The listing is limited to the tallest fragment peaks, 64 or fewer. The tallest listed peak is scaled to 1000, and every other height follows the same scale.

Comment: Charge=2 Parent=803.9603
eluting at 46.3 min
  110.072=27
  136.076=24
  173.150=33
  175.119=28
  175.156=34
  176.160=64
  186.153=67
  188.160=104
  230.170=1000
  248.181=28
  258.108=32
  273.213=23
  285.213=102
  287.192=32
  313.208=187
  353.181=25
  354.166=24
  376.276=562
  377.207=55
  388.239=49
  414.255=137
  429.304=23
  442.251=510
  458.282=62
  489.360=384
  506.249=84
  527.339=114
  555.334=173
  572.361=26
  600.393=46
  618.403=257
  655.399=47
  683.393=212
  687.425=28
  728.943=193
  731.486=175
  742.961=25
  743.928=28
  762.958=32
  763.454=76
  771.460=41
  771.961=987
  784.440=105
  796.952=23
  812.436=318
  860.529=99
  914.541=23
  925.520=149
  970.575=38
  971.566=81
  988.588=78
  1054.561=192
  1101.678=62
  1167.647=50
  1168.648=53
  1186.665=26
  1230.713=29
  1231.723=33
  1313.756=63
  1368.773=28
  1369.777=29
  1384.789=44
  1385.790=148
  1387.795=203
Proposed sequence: (tmt)-M(ox)ELQEIQ(deam)LK(tmt)
Confidence: 0.50
Other candidates: (tmt)-M(ox)EIQEIQ(deam)LK(tmt) (confidence 0.50)
Leucine and isoleucine cannot be told apart here.
Observed mass: 1605.906 Da
Peaks accounted for under the best match: 230.170 tag ion | 376.276 y1 | 377.207 b1 | 442.251 b2-CH4SO | 489.360 y2 | 506.249 b2 | 555.334 b3-CH4SO | 600.393 y3-H2O | 618.403 y3 | 683.393 b4-CH4SO | 731.486 y4 | 771.961 precursor-CH4SO²⁺ | 812.436 b5-CH4SO | 860.529 y5 | 925.520 b6-CH4SO | 970.575 y6-H2O | 971.566 y6-NH3 | 988.588 y6 | 1054.561 b7-CH4SO | 1101.678 y7 | 1167.647 b8-CH4SO | 1168.648 b8-CH4SO isotope | 1230.713 y8 | 1231.723 y8 isotope

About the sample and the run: Taxonomy: Mus musculus. Sample conditions: strain: C57BL/6 background; material: tibialis anterior muscle; health: mixed: healthy and Duchenne muscular dystrophy models; time: 16 weeks of age; multiplexed genotypes: wild type, mdx, mdx52 (3 mice each); fraction: IEF fraction 34. Digestion protease: trypsin. MS/MS on Q Exactive, fragmentation by HCD.